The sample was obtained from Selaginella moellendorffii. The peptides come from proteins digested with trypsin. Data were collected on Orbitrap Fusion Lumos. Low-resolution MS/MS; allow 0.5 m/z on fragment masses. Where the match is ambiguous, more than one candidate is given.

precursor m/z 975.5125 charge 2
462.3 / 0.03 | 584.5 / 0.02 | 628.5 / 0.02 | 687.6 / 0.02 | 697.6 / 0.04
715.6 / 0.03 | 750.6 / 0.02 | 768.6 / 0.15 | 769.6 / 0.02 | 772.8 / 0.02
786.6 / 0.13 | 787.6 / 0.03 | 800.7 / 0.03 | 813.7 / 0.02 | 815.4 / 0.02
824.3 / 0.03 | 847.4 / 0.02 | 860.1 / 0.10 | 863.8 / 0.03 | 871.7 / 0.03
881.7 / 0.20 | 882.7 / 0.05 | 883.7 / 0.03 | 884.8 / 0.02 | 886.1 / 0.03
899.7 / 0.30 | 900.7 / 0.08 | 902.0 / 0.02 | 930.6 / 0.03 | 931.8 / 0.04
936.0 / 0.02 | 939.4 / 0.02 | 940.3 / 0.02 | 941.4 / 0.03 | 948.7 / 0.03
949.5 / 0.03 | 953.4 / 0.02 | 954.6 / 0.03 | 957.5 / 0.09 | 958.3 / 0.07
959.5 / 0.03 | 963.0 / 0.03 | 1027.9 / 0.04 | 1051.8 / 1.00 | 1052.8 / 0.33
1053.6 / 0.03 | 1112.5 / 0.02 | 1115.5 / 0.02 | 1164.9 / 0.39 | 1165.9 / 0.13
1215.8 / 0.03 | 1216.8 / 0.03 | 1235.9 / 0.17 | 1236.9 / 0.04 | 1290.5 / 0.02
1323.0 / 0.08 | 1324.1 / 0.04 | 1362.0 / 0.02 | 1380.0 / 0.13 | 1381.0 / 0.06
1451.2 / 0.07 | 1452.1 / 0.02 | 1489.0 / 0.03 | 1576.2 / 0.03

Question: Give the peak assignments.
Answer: y8+ 954.6, y9+ 1051.8, y10+ 1164.9, y11+ 1235.9, y12+ 1323.0, y13+ 1380.0, y18++ 940.3, b7+ 628.5, b8+ 715.6, b9+ 786.6, b10+ 899.7, b15+ 1489.0, y13-H2O+ 1362.0, b8-H2O+ 697.6, b9-H2O+ 768.6, b10-H2O+ 881.7, a8+ 687.6, a10+ 871.7, b9-H2O+ 13C 769.6, b9+ 13C 787.6, b10-H2O+ 13C 882.7, b10+ 13C 900.7, y9+ 13C 1052.8, y10+ 13C 1165.9, y11+ 13C 1236.9, y12+ 13C 1324.1, y13+ 13C 1381.0

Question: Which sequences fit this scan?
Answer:
1. ALSEVAGSALPYDTISSLR (confidence 99%)

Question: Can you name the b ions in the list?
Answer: b7, b8, b9, b10 and b15.

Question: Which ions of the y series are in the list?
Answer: y8, y9, y10, y11, y12, y13 and y18.

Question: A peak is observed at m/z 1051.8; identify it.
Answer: That peak, m/z 1051.8, is y9+: the last 9 residues (PYDTISSLR), charge 1+.